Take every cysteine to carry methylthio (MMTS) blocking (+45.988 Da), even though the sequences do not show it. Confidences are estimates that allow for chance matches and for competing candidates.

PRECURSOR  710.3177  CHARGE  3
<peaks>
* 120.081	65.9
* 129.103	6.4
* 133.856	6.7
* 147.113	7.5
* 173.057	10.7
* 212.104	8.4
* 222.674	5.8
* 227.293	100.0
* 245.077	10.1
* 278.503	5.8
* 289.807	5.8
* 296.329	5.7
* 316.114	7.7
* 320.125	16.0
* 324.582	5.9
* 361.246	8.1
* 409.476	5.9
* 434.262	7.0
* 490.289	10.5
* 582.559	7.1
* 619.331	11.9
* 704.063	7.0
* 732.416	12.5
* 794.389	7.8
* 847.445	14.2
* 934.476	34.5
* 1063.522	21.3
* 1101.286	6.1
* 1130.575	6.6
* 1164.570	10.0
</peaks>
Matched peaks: 120.081 imm F | 129.103 y1-H2O | 147.113 y1 | 173.057 b2 | 245.077 internal DE | 316.114 internal ADE | 320.125 b3 | 361.246 y3 | 490.289 y4 | 619.331 y5 | 732.416 y6 | 847.445 y7 | 934.476 y8 | 1063.522 y9 | 1164.570 y10
Top hit: GDFADEASATTESDIEETLK (0.99)
PTMs: none
Precursor mass error: -0.9 ppm
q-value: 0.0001

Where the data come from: Species: Arabidopsis thaliana. Sample details: strain: Col-0; material: seedlings, 7-day-old; extract: streptavidin pull-down of biotinylated proteins, on-bead trypsin digest. Proteins were subjected to digestion with trypsin. The instrument was Orbitrap Exploris 480, and the fragmentation method was HCD.